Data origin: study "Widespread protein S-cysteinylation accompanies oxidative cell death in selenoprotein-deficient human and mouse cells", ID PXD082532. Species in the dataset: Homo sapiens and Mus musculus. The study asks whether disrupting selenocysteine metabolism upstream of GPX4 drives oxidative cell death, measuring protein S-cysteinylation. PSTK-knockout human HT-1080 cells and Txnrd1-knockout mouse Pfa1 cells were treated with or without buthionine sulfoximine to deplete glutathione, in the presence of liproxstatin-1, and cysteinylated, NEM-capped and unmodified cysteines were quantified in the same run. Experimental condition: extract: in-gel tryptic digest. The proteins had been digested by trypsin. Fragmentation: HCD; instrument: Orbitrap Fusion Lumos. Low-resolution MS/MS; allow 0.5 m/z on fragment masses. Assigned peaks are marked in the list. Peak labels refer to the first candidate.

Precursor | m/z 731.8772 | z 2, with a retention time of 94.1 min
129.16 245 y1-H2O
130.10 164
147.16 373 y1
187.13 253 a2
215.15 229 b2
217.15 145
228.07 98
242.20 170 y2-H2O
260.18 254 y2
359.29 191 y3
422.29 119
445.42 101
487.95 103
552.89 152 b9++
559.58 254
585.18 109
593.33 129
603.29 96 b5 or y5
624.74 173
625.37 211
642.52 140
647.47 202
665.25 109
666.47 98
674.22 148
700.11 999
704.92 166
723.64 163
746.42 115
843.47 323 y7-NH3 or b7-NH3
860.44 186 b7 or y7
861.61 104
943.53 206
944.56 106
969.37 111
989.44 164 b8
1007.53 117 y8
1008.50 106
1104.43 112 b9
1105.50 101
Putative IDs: {"DVLQM(ox)KEEDVLK": 0.99}
Mods: oxidation on M5 | Monoisotopic mass: 1461.7385 Da | Share of listed intensity explained: 39% | Observed mass: 1461.740 Da | Stretches of unproven order: D1-V2, L3-Q4, M5-E8